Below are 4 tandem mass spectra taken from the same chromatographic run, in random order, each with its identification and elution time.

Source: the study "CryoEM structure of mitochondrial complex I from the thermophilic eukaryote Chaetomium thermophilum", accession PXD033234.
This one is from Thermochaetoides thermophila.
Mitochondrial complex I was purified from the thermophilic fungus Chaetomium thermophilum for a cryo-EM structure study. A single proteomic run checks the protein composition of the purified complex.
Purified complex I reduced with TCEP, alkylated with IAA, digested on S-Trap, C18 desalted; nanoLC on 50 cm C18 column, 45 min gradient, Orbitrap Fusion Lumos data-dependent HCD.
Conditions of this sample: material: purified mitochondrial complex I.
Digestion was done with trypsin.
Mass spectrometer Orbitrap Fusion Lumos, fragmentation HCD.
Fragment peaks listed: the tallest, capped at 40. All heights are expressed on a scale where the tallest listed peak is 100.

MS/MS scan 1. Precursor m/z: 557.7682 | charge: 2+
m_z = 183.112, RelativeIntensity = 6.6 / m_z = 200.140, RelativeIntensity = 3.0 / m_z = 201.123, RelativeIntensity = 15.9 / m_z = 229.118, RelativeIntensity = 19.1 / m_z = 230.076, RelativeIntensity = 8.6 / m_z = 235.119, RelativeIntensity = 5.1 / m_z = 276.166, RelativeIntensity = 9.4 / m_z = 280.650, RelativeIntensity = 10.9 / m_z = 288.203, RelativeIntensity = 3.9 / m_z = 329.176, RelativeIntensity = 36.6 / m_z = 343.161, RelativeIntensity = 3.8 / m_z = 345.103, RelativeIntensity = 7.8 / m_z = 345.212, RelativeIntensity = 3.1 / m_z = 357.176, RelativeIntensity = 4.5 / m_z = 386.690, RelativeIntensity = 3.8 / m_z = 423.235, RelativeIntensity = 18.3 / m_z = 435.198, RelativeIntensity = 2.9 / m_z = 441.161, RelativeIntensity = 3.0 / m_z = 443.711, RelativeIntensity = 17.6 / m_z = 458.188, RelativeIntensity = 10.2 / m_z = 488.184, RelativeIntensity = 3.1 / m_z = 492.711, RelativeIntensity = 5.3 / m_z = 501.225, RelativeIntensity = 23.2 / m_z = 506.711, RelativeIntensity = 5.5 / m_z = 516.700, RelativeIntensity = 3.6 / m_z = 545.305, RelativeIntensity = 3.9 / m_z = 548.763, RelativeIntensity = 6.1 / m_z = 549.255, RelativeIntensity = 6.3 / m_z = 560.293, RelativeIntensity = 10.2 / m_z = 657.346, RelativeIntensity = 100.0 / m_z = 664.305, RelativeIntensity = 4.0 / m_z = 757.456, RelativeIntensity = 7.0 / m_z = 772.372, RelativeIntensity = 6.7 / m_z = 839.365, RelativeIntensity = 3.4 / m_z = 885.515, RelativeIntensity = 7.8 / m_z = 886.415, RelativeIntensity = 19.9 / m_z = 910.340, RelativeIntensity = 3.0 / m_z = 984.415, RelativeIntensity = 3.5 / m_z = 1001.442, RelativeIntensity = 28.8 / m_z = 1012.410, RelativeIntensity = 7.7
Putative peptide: IDNDPHFTR
Confidence in the match: 0.99
Annotated peaks:
| m/z | ion |
|---|---|
| 201.12 | a2 |
| 229.12 | b2 |
| 230.08 | int. DN |
| 235.12 | int. PH |
| 276.17 | y2 |
| 280.65 | y4^2 |
| 329.18 | y5^2 |
| 343.16 | b3 |
| 345.10 | int. DND |
| 386.69 | y6^2 |
| 423.24 | y3 |
| 435.20 | y7-17^2 |
| 441.16 | b4-17 |
| 443.71 | y7^2 |
| 458.19 | b4 |
| 492.71 | y8-17^2 |
| 501.23 | y8^2 |
| 548.76 | precursor-18^2 |
| 549.26 | precursor-17^2 |
| 560.29 | y4 |
| 657.35 | y5 |
| 772.37 | y6 |
| 839.37 | b7 |
| 886.42 | y7 |
| 984.42 | y8-17 |
| 1001.44 | y8 |
RT: 33.7 min

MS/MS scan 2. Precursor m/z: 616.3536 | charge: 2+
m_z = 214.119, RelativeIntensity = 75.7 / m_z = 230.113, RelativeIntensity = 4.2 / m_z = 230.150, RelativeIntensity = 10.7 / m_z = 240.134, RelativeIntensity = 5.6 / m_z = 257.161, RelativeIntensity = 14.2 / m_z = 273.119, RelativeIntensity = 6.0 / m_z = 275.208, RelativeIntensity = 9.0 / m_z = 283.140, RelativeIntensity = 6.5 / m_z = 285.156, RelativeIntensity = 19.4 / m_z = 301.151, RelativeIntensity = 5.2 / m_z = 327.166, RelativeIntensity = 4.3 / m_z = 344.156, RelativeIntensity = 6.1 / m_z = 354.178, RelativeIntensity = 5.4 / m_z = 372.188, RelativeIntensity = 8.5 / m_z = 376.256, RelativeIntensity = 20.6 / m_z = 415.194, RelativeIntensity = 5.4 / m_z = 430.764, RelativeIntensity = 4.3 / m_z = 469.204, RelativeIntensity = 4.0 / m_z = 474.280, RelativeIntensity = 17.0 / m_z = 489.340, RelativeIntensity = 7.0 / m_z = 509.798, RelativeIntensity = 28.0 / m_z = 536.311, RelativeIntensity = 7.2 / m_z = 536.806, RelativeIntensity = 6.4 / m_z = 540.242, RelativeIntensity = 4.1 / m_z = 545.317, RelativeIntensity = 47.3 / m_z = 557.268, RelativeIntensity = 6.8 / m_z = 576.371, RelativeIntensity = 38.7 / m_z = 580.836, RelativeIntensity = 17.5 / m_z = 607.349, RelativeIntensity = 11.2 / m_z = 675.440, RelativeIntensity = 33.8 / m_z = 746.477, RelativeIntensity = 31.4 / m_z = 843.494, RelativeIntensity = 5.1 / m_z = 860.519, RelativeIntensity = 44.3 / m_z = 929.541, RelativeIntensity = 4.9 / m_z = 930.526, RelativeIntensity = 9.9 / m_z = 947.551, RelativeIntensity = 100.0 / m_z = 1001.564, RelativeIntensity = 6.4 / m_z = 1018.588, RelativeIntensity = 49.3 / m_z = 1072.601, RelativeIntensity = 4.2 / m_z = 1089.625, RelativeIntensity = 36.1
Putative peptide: AAAASNAVSITKK
Confidence in the match: 0.99
Annotated peaks:
| m/z | ion |
|---|---|
| 214.12 | b3 |
| 230.11 | int. AAS |
| 230.15 | int. TK |
| 257.16 | a4 |
| 273.12 | int. ASN |
| 275.21 | y2 |
| 285.16 | b4 |
| 301.15 | int. AAAS |
| 344.16 | int. AASN |
| 354.18 | b5-18 |
| 372.19 | b5 |
| 376.26 | y3 |
| 430.76 | y8^2 |
| 469.20 | b6-17 |
| 474.28 | y9^2 |
| 489.34 | y4 |
| 509.80 | y10^2 |
| 536.31 | y11-18^2 |
| 536.81 | y11-17^2 |
| 540.24 | b7-17 |
| 545.32 | y11^2 |
| 557.27 | b7 |
| 576.37 | y5 |
| 580.84 | y12^2 |
| 607.35 | precursor-18^2 |
| 675.44 | y6 |
| 746.48 | y7 |
| 843.49 | y8-17 |
| 860.52 | y8 |
| 929.54 | y9-18 |
| 930.53 | y9-17 |
| 947.55 | y9 |
| 1001.56 | y10-17 |
| 1018.59 | y10 |
| 1072.60 | y11-17 |
| 1089.63 | y11 |
RT: 24.6 min

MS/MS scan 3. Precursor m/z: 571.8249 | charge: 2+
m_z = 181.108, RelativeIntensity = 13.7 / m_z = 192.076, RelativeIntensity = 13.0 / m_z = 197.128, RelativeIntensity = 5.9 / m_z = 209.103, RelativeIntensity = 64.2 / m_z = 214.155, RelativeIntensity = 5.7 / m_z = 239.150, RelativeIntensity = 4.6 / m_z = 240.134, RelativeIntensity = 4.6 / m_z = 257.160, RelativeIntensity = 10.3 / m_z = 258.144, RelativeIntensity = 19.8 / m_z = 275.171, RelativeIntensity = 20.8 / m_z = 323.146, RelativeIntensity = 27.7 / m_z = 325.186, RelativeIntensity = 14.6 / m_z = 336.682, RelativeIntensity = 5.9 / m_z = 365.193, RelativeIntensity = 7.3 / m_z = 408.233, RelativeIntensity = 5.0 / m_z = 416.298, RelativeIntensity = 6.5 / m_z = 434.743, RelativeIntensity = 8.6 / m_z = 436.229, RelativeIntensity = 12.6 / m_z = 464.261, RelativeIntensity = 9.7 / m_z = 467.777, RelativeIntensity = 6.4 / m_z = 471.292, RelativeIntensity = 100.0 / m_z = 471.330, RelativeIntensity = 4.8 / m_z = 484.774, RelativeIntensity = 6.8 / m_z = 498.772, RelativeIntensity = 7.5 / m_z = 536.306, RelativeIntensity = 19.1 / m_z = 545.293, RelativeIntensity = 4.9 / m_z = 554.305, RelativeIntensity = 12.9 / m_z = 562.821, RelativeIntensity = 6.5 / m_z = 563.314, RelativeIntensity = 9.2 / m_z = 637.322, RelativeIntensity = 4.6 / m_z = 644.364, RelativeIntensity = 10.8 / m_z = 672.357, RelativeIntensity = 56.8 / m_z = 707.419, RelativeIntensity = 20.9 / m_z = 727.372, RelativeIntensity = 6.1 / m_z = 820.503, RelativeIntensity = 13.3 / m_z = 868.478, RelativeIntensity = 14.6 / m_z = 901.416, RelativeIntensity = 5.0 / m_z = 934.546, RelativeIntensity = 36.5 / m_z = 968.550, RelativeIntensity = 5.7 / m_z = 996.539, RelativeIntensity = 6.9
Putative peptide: AHNIHVPVQK
Confidence in the match: 0.99
Annotated peaks:
| m/z | ion |
|---|---|
| 181.11 | a2 |
| 197.13 | int. VP |
| 209.10 | b2 |
| 257.16 | y2-18 |
| 258.14 | y2-17 |
| 275.17 | y2 |
| 323.15 | b3 |
| 325.19 | int. PVQ |
| 336.68 | b6^2 |
| 365.19 | int. HNI |
| 408.23 | a4 |
| 434.74 | b8^2 |
| 436.23 | b4 |
| 464.26 | int. NIHV |
| 467.78 | y8^2 |
| 471.29 | y4 |
| 498.77 | b9^2 |
| 536.31 | y9^2 |
| 562.82 | precursor-18^2 |
| 563.31 | precursor-17^2 |
| 644.36 | a6 |
| 672.36 | b6 |
| 707.42 | y6 |
| 820.50 | y7 |
| 868.48 | b8 |
| 934.55 | y8 |
| 996.54 | b9 |
RT: 23.7 min

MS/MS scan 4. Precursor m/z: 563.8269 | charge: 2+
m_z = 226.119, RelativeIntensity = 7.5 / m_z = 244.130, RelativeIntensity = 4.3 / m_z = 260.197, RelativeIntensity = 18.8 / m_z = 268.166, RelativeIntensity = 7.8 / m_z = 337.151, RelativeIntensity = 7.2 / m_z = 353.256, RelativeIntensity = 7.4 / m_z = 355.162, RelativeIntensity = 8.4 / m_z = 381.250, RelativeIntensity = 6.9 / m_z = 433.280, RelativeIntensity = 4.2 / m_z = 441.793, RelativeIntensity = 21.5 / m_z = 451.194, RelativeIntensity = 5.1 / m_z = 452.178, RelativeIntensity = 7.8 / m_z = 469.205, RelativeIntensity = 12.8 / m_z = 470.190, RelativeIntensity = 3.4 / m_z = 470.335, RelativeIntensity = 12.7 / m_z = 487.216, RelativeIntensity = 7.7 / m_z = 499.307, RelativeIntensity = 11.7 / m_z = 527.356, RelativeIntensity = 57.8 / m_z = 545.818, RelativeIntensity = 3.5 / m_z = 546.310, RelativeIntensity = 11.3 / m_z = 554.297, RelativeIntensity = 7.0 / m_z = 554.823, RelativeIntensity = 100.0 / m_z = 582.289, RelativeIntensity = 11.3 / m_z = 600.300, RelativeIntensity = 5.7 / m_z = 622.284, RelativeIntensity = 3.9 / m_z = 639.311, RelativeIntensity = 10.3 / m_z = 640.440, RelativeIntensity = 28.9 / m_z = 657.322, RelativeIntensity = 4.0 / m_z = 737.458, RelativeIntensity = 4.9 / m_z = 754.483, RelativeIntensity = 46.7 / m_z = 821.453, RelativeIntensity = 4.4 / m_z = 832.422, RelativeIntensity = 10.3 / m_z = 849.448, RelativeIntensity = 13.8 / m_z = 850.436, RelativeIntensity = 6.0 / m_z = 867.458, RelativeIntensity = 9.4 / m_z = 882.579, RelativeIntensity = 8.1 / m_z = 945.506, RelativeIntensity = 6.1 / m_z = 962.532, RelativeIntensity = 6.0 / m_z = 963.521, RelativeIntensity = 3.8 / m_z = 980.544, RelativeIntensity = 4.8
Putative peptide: EDKNIGPLIK
Confidence in the match: 0.99
Annotated peaks:
| m/z | ion |
|---|---|
| 244.13 | int. DK |
| 260.20 | y2 |
| 268.17 | int. IGP |
| 355.16 | b3-18 |
| 381.25 | int. IGPL |
| 433.28 | y8-17^2 |
| 441.79 | y8^2 |
| 469.21 | b4-18 |
| 470.19 | b4-17 |
| 470.34 | y4 |
| 487.22 | b4 |
| 499.31 | y9^2 |
| 527.36 | y5 |
| 554.82 | precursor-18^2 |
| 582.29 | b5-18 |
| 600.30 | b5 |
| 639.31 | b6-18 |
| 640.44 | y6 |
| 657.32 | b6 |
| 737.46 | y7-17 |
| 754.48 | y7 |
| 849.45 | b8-18 |
| 850.44 | b8-17 |
| 867.46 | b8 |
| 882.58 | y8 |
| 962.53 | b9-18 |
| 963.52 | b9-17 |
| 980.54 | b9 |
RT: 30.6 min